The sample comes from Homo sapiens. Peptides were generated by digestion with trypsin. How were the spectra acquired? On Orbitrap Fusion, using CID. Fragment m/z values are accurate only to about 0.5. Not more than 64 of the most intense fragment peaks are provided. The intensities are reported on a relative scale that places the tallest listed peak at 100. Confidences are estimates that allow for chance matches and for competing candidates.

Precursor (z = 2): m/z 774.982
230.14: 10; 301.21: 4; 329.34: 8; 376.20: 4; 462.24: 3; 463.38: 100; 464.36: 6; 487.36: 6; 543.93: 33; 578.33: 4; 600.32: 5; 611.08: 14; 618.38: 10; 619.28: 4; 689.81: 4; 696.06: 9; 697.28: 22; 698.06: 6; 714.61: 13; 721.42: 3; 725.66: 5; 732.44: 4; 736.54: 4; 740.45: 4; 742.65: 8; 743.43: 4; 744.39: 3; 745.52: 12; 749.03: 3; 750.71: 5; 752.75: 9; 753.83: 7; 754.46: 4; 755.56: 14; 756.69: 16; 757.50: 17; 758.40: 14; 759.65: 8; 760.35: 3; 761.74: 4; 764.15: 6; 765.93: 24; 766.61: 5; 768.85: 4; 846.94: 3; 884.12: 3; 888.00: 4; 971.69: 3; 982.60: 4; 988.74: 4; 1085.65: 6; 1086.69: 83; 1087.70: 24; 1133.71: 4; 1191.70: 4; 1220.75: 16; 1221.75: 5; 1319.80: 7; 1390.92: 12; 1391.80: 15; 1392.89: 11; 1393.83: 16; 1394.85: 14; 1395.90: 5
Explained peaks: 376.20 [y1] | 463.38 [y2] | 578.33 [y3] | 1133.71 [y6] | 1220.75 [y7] | 611.08 [y7++] | 329.34 [b1] | 971.69 [b5] | 1086.69 [b6] | 543.93 [b6++] | 755.56 [b3-H2O] | 756.69 [b3-NH3] | 301.21 [a1] | 745.52 [a3] | 765.93 [precursor-H2O++] | 464.36 [y2 isotope] | 1087.70 [b6 isotope] | 1221.75 [y7 isotope]
Peptide call: (+229.16)-VSK(+229.16)PTDSK(+229.16) 90%
PTMs: a TMT 6/10/11-plex tag on the N-terminus, a TMT 6/10/11-plex tag on K3 and a TMT 6/10/11-plex tag on K8
Calculated mass: 1547.9491 Da
Intensity explained: 53%
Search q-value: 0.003
Protein match: Aspartate--tRNA ligase, mitochondrial (DARS2, Q6PI48)
Position in protein: 633-640
Organism: Homo sapiens
Measured neutral mass: 1547.949 Da